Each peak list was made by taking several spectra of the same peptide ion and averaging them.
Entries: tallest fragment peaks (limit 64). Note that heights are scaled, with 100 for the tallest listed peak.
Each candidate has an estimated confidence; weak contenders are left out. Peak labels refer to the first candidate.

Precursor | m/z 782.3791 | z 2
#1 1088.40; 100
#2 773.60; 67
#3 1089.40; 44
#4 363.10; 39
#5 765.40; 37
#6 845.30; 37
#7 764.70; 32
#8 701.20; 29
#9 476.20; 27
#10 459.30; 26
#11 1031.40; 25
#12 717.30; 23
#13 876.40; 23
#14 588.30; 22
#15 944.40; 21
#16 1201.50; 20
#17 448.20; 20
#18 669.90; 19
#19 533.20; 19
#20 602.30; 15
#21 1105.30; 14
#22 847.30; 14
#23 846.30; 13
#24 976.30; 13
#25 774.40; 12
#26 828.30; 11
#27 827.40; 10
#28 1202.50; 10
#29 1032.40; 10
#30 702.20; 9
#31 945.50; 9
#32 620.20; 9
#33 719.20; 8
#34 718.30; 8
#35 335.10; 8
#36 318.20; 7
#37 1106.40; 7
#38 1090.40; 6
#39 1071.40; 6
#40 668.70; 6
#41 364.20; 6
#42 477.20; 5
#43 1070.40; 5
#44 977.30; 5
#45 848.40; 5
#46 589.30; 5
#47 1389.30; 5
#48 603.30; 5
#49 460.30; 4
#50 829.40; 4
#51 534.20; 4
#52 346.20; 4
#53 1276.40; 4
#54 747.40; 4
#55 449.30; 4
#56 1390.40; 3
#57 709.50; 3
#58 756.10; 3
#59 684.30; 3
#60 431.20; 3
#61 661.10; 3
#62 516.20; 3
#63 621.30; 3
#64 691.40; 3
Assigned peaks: y4 = 459.30, y5 +E = 588.30, y6 +E = 717.30, y7 +Q = 845.30, y8 +V = 944.40, y9 +S = 1031.40, y10 +G = 1088.40, y11 +L = 1201.50, y12++ +H = 669.90, b3 +Q[-17.0265]NH = 363.10, b4 +L = 476.20, b5 +G = 533.20, b6 +S = 620.20, b7 +V = 719.20, b8 +Q = 847.30, b9 +E = 976.30, b10 +E = 1105.30, b12 +GN = 1276.40, y7-H2O = 827.40, y7-NH3 = 828.30, y10-H2O = 1070.40, y10-NH3 = 1071.40, b6-H2O = 602.30, b7-H2O = 701.20, a3 = 335.10, a4 = 448.20, precursor-H2O++ = 773.60, b3 iso1 = 364.20, y4 iso1 = 460.30, b4 iso1 = 477.20, b5 iso1 = 534.20, y5 iso1 = 589.30, b6 iso1 = 621.30, y6 iso1 = 718.30, y7 iso1 = 846.30, b8 iso1 = 848.40, y8 iso1 = 945.50, b9 iso1 = 977.30, y9 iso1 = 1032.40, y10 iso1 = 1089.40, b10 iso1 = 1106.40, y11 iso1 = 1202.50
Candidate peptides:
1. Q[-17.0265]NHLGSVQEEGNLR [99%]
Modified residues: cyclisation to pyroglutamate on Q1 | Protein's organism: Escherichia coli | Order taken from the database: Q1-N2, G11-N12, L13-R14

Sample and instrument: Sample origin: Escherichia coli. Ion dissociation was performed by CID. Fragment masses are of low resolution, good to about 0.5 m/z.